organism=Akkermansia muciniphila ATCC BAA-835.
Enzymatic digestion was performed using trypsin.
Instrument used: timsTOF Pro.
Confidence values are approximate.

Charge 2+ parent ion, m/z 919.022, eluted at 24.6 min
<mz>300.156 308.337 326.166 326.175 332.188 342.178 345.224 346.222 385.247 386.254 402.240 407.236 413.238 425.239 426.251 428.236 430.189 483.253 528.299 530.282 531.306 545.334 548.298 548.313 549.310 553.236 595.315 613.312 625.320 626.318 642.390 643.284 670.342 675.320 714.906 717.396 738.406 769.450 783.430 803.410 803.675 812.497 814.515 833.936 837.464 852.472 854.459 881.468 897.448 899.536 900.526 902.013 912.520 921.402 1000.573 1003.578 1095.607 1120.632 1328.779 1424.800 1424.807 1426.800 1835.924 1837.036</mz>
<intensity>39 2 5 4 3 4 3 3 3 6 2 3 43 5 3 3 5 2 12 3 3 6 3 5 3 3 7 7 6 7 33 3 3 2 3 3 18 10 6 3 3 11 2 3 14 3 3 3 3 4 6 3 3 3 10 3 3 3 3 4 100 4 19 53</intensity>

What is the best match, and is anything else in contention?
ADIIPDIVTSGLPTVAVR [0.99]

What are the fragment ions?
y(3): 345.224
y(5): 545.334
y(6): 642.390
y(8): 812.497
y(9): 899.536
y(10): 1000.573
y(14): 1424.807
y(15)++: 769.450
b(3): 300.156
b(4): 413.238
b(6): 625.320
b(7): 738.406
b(8): 837.464
a(4): 385.247
precursor: 1837.036
PDIV internal: 425.239